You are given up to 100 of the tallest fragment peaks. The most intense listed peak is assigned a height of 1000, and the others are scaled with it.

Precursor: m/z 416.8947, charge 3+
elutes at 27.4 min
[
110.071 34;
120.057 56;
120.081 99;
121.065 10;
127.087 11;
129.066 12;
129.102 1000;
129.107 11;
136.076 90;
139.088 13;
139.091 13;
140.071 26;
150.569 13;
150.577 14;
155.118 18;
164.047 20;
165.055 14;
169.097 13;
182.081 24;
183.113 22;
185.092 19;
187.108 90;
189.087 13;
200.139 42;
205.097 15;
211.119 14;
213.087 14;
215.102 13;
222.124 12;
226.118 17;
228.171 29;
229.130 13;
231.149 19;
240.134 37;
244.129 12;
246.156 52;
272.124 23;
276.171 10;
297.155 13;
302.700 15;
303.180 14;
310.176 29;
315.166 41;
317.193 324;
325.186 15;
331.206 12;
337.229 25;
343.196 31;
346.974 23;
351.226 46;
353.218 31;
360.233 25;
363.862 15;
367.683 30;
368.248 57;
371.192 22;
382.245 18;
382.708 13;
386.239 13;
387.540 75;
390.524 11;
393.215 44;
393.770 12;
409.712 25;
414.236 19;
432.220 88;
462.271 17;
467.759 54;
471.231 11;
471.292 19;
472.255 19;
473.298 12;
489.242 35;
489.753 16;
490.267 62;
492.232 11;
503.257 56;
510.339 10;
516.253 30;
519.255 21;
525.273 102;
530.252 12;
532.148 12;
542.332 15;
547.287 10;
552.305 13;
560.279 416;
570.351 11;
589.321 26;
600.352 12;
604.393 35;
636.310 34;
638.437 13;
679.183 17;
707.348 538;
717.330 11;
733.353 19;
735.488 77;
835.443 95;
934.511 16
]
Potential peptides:
1) AKDVKFGADARA [0.99]
Precursor mass error: +0.0 ppm
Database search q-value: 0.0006
Protein match: 60 kDa heat shock protein, mitochondrial (HSPD1, P10809)
Species: Homo sapiens
Order not fixed by the main ion series: R11-A12
Ions assigned:
immonium F	120.081
internal GA	129.066
b2-NH3	183.113
internal DV-CO	187.108
b2	200.139
internal FG	205.097
internal DV	215.102
internal VK	228.171
y2-NH3	229.130
internal KD	244.129
y2	246.156
internal KF	276.171
b3-H2O	297.155
b3	315.166
y3	317.193
internal KDV	343.196
a4	386.239
y11^3	393.215
y8-NH3^2	409.712
b4	414.236
y4	432.220
y9^2	467.759
internal KDVK	471.292
internal DVKF	490.267
y5	503.257
y10^2	525.273
b5	542.332
y6	560.279
y11^2	589.321
y7	707.348
y8	835.443
y9	934.511

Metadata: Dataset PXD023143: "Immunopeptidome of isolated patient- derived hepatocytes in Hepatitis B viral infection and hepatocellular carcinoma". Taxon: Homo sapiens. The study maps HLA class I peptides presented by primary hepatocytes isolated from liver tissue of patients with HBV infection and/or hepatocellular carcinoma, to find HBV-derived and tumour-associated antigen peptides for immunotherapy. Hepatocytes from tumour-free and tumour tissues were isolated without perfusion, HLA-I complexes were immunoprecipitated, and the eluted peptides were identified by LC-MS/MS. Sample conditions: extract: HLA-I bound peptides (immunoprecipitation). The samples were not digested with a protease. Acquired on Orbitrap Fusion Lumos with HCD.